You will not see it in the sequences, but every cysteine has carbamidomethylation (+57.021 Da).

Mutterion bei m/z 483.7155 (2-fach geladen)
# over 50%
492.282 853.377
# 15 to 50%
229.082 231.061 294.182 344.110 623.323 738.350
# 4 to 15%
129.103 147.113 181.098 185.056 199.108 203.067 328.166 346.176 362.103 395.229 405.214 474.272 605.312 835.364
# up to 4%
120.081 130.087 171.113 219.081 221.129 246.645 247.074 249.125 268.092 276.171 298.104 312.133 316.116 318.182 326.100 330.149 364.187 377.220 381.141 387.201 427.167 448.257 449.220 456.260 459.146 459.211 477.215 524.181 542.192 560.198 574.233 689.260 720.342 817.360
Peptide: (ac)-ADDMPTFK (firm)
Modified residues: acetylation on the N-terminus | Matched intensity: 91% | Backbone bonds with an ion: 7 of 7 | Taxon: Spodoptera frugiperda | Neutral mass: 965.416 Da | Residues whose order the peaks leave open: none
Labelled peaks:
y4+	492.282
y7+	853.377
y5+	623.323
y2+	294.182
y6+	738.350
int(DD)	231.061
b3+	344.110
b2+	229.082
y4-H2O+	474.272
y3+	395.229
y7-H2O+	835.364
int(DD-CO)	203.067
int(PTF-H2O)	328.166
y1+	147.113
int(PT-H2O)	181.098
int(PT)	199.108
y5-H2O+	605.312
y1-H2O+	129.103
int(PTF)	346.176
int(DDM)	362.103
y2-H2O+	276.171
y1-NH3+	130.087
y3-H2O+	377.220
a3+	316.116
int(PT-CO)	171.113
int(MPT)	330.149
imm. F	120.081
y6-H2O+	720.342
int(DM-CO)	219.081
int(TF-CO)	221.129
b3-H2O+	326.100
int(MPTF)	477.215
int(DM)	247.074
int(TF)	249.125
y4++	246.645

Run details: The study's record names Spodoptera frugiperda and Trichoplusia ni. Sample details: strain: High Five; material: cells; extract: tryptic peptides, high pH reversed-phase prefractionated; method: MaxQuant Andromeda peak list, HCD FTMS. Proteolysis was carried out with trypsin. Where isotope peaks gave a fragment's charge, it was converted to its singly charged m/z.